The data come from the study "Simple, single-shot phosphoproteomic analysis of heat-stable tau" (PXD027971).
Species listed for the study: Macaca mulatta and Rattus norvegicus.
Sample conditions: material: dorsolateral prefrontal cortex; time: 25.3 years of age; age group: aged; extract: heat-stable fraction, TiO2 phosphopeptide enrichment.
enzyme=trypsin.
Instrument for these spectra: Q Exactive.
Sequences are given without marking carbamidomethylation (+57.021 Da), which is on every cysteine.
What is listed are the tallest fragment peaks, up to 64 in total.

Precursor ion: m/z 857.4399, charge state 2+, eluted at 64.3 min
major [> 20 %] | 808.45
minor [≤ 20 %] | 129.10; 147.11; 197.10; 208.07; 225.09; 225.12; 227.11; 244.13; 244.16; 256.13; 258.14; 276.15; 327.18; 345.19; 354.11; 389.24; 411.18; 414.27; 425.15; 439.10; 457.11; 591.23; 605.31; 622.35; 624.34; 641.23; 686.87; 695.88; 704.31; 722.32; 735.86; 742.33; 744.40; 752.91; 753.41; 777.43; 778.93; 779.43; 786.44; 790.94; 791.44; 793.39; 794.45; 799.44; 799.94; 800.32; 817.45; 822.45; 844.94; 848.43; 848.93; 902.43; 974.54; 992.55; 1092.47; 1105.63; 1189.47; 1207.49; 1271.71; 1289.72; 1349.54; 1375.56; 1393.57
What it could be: {"SRT(+79.97)PSLPTPPAREPK": "60%", "S(+79.97)RTPSLPTPPAREPK": "25%"}
Too few site-determining ions to place the modification firmly.
From protein: Microtubule-associated protein tau (MAPT, P57786)
Position in protein: 228-242
Fragment annotation under the best match: 244.16 -> y2; 794.45 -> y7; 992.55 -> y9; 1105.63 -> y10; 1289.72 -> y12; 425.15 -> b3; 722.32 -> b6; 735.86 -> b13++; 777.43 -> y7-NH3; 974.54 -> y9-H2O; 1271.71 -> y12-H2O; 327.18 -> b3-H3PO4; 591.23 -> b5-H2O; 624.34 -> b6-H3PO4; 704.31 -> b6-H2O; 822.45 -> b8-H3PO4; 622.35 -> b12-H3PO4++; 686.87 -> b13-H3PO4++; 808.45 -> parent-H3PO4++; 848.43 -> parent-H2O++; 848.93 -> parent-NH3++